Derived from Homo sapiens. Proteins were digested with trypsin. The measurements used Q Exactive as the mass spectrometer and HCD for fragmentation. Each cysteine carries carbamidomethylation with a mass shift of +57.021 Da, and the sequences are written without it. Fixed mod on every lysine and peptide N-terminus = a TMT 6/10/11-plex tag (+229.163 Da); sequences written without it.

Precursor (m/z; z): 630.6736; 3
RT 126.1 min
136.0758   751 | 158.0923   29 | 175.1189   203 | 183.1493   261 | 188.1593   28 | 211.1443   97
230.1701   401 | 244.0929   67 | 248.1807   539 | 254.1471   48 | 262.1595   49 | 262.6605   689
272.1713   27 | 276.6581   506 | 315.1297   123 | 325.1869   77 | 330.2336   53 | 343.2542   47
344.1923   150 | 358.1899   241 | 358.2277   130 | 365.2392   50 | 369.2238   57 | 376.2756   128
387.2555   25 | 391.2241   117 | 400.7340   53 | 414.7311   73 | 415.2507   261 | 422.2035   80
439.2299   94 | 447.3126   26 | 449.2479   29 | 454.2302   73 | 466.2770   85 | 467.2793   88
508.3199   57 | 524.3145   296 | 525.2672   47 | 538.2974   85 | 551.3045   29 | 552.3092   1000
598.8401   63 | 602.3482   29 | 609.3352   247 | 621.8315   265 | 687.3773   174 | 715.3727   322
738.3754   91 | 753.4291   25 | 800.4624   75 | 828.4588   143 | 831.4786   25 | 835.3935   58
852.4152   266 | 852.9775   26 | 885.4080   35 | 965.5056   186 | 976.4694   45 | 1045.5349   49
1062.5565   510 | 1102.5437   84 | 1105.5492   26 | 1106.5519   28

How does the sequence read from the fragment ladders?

The neutral mass is 1888.999 Da for the 3+ precursor at m/z 630.6736.

y series, read from the C-terminus, starting from water plus a proton (19.018):
y1 175.1189: +156.1011 = R
y3 439.2299: +264.1110 = perhaps T + Y (order unknown)
y4 538.2974: +99.0675 = V
y5 609.3352: +71.0378 = A
y6 738.3754: +129.0402 = E
y7 852.4152: +114.0398 = N
y8 965.5056: +113.0904 = L/I
y9 1062.5565: +97.0509 = P
MH+ - last y ion: 827.45 = an open gap

b ladder, starting at 1.007 for a proton, read from the N-terminus:
b1 358.2277: +357.2204 = Q with the terminal +229.16
b2 415.2507: +57.0230 = G
b3 552.3092: +137.0585 = H
b4 715.3727: +163.0635 = Y
b5 828.4588: +113.0861 = L/I

From these steps alone: QGHYLPLNEAV[264.1110 Da]R. L is written for L/I.

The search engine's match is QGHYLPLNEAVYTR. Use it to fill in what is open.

YT accounts for the 264.1110 gap (calc. 264.111).
Its calculated mass is 1889.000 Da, and the precursor gives 1888.999.

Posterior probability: 0.99
Marked peaks: [(552.31, "b3+"), (136.08, "Y immonium"), (1062.56, "y9+"), (276.66, "b3++"), (230.17, "whole tag"), (715.37, "b4+"), (524.31, "a3+"), (852.42, "y7+"), (183.15, "int LP-CO"), (415.25, "b2+"), (609.34, "y5+"), (358.19, "b4++"), (175.12, "y1+"), (965.51, "y8+"), (687.38, "a4+"), (828.46, "b5+"), (358.23, "b1+"), (315.13, "int NEA"), (211.14, "int LP"), (439.23, "y3+"), (738.38, "y6+"), (538.30, "y4+"), (422.20, "y3-NH3+"), (325.19, "int PLN"), (800.46, "a5+"), (454.23, "int PLNE"), (414.73, "b5++"), (244.09, "int NE"), (835.39, "y7-NH3+"), (330.23, "a1+"), (1045.53, "y9-NH3+"), (525.27, "int PLNEA"), (158.09, "y1-NH3+"), (387.26, "a2+")]